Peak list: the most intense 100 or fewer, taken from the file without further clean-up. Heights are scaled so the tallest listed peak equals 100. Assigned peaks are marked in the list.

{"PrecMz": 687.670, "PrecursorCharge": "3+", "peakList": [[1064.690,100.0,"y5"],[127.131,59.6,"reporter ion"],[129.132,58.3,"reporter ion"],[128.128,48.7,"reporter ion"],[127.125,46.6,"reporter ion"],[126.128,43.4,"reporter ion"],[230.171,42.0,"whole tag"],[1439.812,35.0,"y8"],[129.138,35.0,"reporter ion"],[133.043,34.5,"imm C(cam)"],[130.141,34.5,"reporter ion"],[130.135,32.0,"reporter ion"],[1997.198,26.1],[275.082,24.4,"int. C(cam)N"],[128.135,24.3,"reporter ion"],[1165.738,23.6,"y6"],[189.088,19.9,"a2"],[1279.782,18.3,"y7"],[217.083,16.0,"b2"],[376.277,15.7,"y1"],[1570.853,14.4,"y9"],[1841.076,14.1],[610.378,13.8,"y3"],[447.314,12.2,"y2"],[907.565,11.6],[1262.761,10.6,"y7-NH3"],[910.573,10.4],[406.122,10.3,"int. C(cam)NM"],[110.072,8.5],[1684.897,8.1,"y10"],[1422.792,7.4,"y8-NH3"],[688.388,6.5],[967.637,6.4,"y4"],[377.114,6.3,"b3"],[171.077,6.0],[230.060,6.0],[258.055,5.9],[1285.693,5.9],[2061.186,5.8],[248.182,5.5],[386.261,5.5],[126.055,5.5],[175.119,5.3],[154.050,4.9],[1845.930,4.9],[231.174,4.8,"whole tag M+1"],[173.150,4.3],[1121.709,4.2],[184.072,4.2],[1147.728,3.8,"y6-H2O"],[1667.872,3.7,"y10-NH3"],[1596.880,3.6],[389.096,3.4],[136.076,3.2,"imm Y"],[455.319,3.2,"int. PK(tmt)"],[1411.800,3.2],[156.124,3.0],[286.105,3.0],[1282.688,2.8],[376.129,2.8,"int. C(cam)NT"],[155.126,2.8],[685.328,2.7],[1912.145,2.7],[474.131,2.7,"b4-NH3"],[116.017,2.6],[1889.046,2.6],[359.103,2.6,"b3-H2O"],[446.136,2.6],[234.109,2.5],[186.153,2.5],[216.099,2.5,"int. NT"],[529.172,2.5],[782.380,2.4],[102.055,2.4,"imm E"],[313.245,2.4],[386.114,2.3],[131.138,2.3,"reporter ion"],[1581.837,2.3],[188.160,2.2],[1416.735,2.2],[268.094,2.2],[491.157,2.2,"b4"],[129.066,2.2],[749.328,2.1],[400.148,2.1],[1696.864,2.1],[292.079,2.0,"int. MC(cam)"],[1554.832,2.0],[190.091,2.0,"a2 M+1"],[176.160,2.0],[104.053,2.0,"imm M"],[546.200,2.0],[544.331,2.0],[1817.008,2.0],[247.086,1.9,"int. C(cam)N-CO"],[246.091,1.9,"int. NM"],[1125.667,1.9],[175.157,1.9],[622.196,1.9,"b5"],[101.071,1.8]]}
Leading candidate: SEC(cam)NMC(cam)NTPK(tmt)YAK(tmt)
ID confidence: confident
Not ruled out: none
Modifications: carbamidomethylation on C3, carbamidomethylation on C6, a TMT 6/10/11-plex tag on K10 and a TMT 6/10/11-plex tag on K13
Chemical formula: C80[13C]8H143N21[15N]2O27S3
Explained intensity: 78%
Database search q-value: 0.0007
Protein: Zinc finger Ran-binding domain-containing protein 2 (ZRANB2, O95218)
Protein's organism: Homo sapiens
Neutral mass: 2059.988 Da

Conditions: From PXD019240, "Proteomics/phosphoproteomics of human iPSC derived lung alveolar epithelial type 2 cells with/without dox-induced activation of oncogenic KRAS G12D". The sample is from Homo sapiens. Sample details: strain: iPSC line with NKX2-1 GFP and SFTPC tdTomato reporters; material: iPSC-derived alveolar epithelial type 2 cells; genotype: doxycycline-inducible KRAS G12D in AAVS1; extract: whole proteome; tmt mix: doxycycline vs vehicle. Digested with trypsin. Data were collected on Q Exactive HF-X. Charge deconvolution was applied to those fragments whose charge was readable.